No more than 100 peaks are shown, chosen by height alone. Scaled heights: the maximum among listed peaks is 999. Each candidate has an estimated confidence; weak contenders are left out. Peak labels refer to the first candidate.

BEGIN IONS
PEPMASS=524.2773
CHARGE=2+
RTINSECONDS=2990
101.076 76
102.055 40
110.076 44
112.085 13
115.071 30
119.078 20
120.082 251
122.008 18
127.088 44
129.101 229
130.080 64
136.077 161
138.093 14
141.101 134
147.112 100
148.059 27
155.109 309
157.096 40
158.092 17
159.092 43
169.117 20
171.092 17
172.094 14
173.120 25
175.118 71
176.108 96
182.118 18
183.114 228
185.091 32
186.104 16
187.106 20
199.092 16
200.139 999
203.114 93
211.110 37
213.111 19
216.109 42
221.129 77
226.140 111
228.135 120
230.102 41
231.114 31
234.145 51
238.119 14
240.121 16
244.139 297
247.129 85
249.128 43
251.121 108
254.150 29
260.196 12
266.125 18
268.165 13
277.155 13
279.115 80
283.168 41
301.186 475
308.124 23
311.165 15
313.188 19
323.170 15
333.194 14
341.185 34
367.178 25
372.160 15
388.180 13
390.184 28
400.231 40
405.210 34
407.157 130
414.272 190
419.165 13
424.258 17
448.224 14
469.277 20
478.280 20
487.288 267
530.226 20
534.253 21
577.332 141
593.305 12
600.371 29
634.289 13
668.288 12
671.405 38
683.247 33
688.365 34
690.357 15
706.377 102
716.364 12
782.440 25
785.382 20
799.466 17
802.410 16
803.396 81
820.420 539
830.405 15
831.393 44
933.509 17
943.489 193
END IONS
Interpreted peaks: y1 = 147.112 | y3 = 301.186 | y4 = 414.272 | y5 = 577.332 | y6 = 706.377 | y7 = 820.420 | y8 = 933.509 | b2 = 228.135 | b5 = 634.289 | y1-H2O = 129.101 | y6-H2O = 688.365 | y7-H2O = 802.410 | y7-NH3 = 803.396 | b2-NH3 = 211.110 | a2 = 200.139 | internal-LGP = 268.165 | internal-YL = 277.155 | internal-NEY = 407.157 | immonium E = 102.055 | immonium Y = 136.077
Match: NINEYLGPK
Confidence in the match: 99%
Modified residues: none | Formula: C47H74N12O15 | Calculated mass: 1046.5397 Da | Precursor error: +0.4 ppm | Backbone bonds with an ion: 7 of 8 | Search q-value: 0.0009 | Order not fixed by the main ion series: G7-P8

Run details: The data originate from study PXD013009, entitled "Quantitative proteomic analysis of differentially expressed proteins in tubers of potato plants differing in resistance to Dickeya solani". In terms of species, the sample is from Solanum tuberosum. Experimental condition: material: tuber tissue. Peptides were produced with trypsin as the protease. Measured on Q Exactive.